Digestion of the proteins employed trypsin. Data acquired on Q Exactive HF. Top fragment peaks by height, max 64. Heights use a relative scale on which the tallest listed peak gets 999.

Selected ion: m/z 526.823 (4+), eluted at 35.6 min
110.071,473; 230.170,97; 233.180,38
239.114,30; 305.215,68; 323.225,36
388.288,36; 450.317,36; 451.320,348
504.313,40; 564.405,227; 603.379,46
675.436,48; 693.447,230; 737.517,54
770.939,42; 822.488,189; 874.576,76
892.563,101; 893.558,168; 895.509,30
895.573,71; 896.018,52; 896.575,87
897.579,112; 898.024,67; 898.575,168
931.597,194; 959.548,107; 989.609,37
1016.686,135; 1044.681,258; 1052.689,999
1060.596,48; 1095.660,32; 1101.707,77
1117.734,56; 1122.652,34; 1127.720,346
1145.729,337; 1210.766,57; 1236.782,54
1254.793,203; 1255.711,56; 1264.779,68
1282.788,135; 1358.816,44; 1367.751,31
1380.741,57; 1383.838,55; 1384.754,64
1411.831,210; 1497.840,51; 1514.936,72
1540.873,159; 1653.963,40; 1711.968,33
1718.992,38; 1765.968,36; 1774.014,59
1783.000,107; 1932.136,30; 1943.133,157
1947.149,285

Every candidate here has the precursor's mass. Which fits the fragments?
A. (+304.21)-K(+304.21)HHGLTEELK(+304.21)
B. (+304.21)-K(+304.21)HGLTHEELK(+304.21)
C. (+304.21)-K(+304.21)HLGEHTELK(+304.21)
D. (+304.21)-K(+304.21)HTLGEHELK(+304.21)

It is B, (+304.21)-K(+304.21)HGLTHEELK(+304.21). The matched b and y ions number 12 for A, 17 for B, 12 for C and 12 for D.

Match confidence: confident, 99%
Assignments: y1 (451.320) | y2 (564.405) | y3 (693.447) | y4 (822.488) | y5 (959.548) | y6 (1060.596) | y9 (1367.751) | b1 (737.517) | b2 (874.576) | b3 (931.597) | b4 (1044.681) | b5 (1145.729) | b6 (1282.788) | b7 (1411.831) | b8 (1540.873) | b8^2 (770.939) | b9 (1653.963) | y3-18 (675.436) | b5-18 (1127.720) | b6-18 (1264.779) | a4 (1016.686) | a5 (1117.734) | a6 (1254.793) | a7 (1383.838) | internal-TH (239.114) | imm H (110.071) | intact tag (305.215)